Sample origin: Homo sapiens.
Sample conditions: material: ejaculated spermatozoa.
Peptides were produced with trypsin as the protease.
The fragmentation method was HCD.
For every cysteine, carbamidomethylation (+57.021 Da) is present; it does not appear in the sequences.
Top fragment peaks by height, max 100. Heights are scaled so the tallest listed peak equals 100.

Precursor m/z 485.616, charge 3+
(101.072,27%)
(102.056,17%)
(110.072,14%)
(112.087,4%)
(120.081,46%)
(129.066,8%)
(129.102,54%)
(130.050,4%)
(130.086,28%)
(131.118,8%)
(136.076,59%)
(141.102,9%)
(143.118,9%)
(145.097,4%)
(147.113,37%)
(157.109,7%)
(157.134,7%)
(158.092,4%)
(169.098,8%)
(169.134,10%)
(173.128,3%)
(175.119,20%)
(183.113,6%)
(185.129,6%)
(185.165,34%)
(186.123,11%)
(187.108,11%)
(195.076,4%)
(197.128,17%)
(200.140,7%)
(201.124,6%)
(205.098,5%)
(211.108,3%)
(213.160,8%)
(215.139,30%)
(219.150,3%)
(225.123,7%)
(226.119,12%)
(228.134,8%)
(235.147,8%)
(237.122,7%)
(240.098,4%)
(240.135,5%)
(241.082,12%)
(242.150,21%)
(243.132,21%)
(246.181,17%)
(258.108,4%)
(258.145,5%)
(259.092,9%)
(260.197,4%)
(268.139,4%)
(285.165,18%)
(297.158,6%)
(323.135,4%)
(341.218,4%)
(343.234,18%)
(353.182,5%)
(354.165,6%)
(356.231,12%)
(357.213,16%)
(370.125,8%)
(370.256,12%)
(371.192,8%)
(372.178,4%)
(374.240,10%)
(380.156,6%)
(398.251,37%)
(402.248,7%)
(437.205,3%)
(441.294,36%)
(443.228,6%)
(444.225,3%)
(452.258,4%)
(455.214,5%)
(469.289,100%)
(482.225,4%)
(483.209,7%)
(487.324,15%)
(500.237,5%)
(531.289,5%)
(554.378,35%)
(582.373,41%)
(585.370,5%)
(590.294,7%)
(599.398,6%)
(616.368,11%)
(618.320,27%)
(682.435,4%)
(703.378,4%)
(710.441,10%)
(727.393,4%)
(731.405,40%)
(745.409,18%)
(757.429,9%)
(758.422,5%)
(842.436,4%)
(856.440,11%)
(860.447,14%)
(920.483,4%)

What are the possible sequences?
RQLALQEEIQVK
Match confidence: secure, 99%

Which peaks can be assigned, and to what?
{"y1": 147.113, "y2": 246.181, "y3": 374.240, "y4": 487.324, "y5": 616.368, "y6": 745.409, "b2": 285.165, "b3": 398.251, "b4": 469.289, "b4^2+": 235.147, "b5": 582.373, "y1-18": 129.102, "y1-17": 130.086, "y3-18": 356.231, "y3-17": 357.213, "y6-18": 727.393, "y7-17": 856.440, "b2-17": 268.139, "b4-17": 452.258, "a3": 370.256, "a4": 441.294, "a5": 554.378, "int IQV": 341.218, "int LQE-18": 353.182, "int EEI-18": 354.165, "int LQE": 371.192, "int EEI": 372.178, "int LQEE": 500.237, "Imm-Q": 101.072, "Imm-E": 102.056, "Imm-R-17": 112.087}

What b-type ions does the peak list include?
b2, b3, b4 and b5.